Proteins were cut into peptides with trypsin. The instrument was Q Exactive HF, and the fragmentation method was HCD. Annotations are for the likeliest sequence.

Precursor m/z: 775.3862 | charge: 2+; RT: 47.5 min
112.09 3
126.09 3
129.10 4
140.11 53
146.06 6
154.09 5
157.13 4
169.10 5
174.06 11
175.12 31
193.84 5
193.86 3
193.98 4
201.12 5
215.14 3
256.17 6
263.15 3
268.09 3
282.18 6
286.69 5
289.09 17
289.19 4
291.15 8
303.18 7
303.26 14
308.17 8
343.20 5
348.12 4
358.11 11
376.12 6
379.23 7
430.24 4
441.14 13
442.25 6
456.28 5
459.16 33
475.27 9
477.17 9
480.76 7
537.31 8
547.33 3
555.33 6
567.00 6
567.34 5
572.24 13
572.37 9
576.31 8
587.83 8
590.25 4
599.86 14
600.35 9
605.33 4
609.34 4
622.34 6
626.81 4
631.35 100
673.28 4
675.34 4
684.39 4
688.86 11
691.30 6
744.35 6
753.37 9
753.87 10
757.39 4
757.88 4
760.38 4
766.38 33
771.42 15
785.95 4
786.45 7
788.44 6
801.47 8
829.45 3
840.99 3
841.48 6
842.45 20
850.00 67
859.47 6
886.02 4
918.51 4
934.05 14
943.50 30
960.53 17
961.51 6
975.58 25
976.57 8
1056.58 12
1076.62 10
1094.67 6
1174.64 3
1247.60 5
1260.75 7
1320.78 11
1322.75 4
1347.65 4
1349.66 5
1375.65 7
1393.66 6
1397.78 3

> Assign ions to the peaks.
175.12: y_1+ +R; 303.18: y_2+ +Q; 572.37: y_4+ +IR; 788.44: y_6+ +SE; 859.47: y_7+ +A; 430.24: y_7++; 960.53: y_8+ +T; 480.76: y_8++; 537.31: y_9++ +L; 1174.64: y_10+ +T; 587.83: y_10++; 631.35: y_11++ +S; 688.86: y_12++ +D; 174.06: b_1+ +[+42.0106]-M; 289.09: b_2+ +D; 376.12: b_3+ +S; 477.17: b_4+ +T; 590.25: b_5+ +L; 691.30: b_6+ +T; 1247.60: b_11+; 1375.65: b_12+ +Q; 442.25: y_3-NH3+; 555.33: y_4-NH3+; 684.39: y_5-NH3+; 771.42: y_6-NH3+; 842.45: y_7-NH3+; 943.50: y_8-NH3+; 1056.58: y_9-NH3+; 622.34: y_11-H2O++; 358.11: b_3-H2O+; 459.16: b_4-H2O+; 572.24: b_5-H2O+; 673.28: b_6-H2O+; 146.06: a_1+; 348.12: a_3+; 766.38: precursor-H2O++; 215.14: TL internal; 112.09: immonium R-NH3

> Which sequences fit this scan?
[+42.0106]-MDSTLTASEIRQR
Match confidence: 99%

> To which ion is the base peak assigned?
The ion y_11++ gives the peak at m/z 631.35; it corresponds to the last 11 residues (STLTASEIRQR), charge 2+.

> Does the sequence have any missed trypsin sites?
1 skipped, after R11.